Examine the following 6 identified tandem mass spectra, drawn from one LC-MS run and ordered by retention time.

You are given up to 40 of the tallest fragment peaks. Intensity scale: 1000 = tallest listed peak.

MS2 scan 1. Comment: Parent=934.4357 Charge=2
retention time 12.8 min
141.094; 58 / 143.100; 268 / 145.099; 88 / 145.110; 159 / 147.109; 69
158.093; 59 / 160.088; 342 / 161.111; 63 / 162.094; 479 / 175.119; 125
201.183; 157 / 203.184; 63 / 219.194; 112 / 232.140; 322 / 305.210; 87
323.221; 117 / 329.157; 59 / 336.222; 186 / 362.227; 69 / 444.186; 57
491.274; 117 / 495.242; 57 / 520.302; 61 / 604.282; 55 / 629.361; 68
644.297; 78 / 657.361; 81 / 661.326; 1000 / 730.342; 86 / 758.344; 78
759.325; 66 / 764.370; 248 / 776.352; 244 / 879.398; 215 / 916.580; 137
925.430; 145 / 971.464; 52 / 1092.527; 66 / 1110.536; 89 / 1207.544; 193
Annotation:
661.326	y7
232.140	y2
764.370	b5
776.352	y8
879.398	b6
1207.544	b9
925.430	precursor-18^2
175.119	y1
491.274	b2
305.210	whole tag
644.297	y7-17
758.344	y8-18
759.325	y8-17
1092.527	b8
329.157	internal DGR
158.093	y1-17
444.186	internal DDGR
495.242	y10^2
604.282	b9^2
971.464	y10-18
Proposed sequence: [iTRAQ8plex]-GETGDDGRDGVGSEGR
Estimated probability: 90%
Other possibilities: none

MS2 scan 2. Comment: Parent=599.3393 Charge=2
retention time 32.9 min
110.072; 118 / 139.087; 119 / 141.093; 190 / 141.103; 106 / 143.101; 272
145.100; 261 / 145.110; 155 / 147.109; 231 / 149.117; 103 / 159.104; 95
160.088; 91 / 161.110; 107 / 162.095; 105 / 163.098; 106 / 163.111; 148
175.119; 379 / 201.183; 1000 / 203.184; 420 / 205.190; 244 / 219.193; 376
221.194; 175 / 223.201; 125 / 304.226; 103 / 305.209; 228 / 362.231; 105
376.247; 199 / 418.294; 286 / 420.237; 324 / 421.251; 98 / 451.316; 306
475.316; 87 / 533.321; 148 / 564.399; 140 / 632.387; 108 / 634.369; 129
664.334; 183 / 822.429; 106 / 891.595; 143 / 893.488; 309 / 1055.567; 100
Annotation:
175.119	y1
305.209	whole tag
376.247	b1
664.334	b3
822.429	y6
421.251	y3
Proposed sequence: [iTRAQ8plex]-AC[Carbamidomethyl]QIFVR
Estimated probability: 90%
Other possibilities: none

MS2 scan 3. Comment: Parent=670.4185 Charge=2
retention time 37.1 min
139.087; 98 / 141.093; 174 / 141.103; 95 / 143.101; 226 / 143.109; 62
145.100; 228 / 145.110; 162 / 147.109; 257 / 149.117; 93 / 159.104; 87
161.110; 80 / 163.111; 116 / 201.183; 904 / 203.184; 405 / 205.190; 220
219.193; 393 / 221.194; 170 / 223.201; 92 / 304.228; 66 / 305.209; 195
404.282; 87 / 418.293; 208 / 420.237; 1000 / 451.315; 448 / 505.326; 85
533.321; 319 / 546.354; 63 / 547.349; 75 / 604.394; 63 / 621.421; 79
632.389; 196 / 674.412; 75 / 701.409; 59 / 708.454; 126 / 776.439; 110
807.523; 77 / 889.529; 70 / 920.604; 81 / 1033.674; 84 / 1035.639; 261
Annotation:
420.237	b1
451.315	y1
533.321	b2
632.389	b3
305.209	whole tag
708.454	y4
776.439	b5
505.326	a2
920.604	y6
621.421	y3
807.523	y5
889.529	b6
604.394	a3
701.409	b4-18
Proposed sequence: [iTRAQ8plex]-DIVSGLK[iTRAQ8plex]
Estimated probability: 90%
Other possibilities: [iTRAQ8plex]-DLVSGLK[iTRAQ8plex] - 10%
I/L variants: identical fragment masses.

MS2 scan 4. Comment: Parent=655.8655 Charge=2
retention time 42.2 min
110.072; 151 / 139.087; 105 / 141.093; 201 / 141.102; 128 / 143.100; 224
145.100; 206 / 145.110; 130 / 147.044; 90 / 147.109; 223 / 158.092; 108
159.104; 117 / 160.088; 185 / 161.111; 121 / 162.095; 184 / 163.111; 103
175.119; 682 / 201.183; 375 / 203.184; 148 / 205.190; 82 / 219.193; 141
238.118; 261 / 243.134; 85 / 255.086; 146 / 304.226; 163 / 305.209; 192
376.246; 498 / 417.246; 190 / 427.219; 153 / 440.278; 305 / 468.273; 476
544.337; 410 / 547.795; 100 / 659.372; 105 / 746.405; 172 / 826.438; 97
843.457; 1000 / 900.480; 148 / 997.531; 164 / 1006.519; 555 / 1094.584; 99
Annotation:
843.457	y7
175.119	y1
468.273	b1
440.278	a1
417.246	y3
746.405	y6
427.219	internal PSLE
158.092	y1-17
659.372	y5
826.438	y7-17
Proposed sequence: [iTRAQ8plex]-YPSLELER
Estimated probability: 99%
Other possibilities: none

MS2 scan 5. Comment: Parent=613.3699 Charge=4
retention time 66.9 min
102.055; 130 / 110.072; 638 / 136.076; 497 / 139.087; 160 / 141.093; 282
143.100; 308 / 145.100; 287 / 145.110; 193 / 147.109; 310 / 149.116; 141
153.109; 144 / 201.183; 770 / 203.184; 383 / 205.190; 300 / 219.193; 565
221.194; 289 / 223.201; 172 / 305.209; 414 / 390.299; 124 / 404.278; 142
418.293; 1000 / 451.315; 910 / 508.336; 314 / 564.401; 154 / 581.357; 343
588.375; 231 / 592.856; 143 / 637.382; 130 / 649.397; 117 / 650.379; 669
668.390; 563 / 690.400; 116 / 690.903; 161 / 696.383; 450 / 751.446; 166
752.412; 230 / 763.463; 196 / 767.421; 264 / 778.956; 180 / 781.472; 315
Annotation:
418.293	b1
451.315	y1
650.379	b3-18
668.390	b3
136.076	imm Y
305.209	whole tag
581.357	b2
781.472	b4
508.336	y2
752.412	y4
763.463	b4-18
778.956	y9^2
592.856	y5^2
102.055	imm E
637.382	y3
390.299	a1
649.397	y6^2
Proposed sequence: [iTRAQ8plex]-LYSILGTTLK[iTRAQ8plex]DEGK[iTRAQ8plex]
Estimated probability: 99%
Other possibilities: none

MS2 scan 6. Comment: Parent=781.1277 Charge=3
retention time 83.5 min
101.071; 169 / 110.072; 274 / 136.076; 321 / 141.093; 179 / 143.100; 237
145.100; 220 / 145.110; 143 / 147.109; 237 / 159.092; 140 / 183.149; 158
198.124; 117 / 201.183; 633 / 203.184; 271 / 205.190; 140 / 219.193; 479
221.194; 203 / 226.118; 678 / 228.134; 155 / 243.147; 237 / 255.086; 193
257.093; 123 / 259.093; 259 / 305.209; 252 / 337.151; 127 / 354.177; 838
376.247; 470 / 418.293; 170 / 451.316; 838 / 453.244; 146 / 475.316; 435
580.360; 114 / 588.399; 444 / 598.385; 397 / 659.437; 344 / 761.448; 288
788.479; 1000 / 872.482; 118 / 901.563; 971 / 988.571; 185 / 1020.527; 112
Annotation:
788.479	b5
901.563	b6
354.177	internal PQQ
451.316	y1
226.118	internal PQ
376.247	b1
588.399	b3
475.316	b2
598.385	y2
659.437	b4
136.076	imm Y
761.448	y3
305.209	whole tag
988.571	y5
101.071	imm Q
228.134	internal QV
453.244	internal PQQV
872.482	y4-17
198.124	internal PQ-28
Proposed sequence: [iTRAQ8plex]-AVLAELPQQVVQYFK[iTRAQ8plex]
Estimated probability: 99%
Other possibilities: none

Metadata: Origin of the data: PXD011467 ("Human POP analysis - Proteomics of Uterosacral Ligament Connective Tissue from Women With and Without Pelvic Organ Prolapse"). Sample organism: Homo sapiens. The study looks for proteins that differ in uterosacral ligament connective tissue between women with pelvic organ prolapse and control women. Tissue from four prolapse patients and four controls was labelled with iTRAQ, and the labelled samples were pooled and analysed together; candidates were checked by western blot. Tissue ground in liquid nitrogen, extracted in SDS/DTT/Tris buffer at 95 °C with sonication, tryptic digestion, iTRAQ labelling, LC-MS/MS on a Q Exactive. The proteins were cleaved with trypsin. The measurements were made on Q Exactive.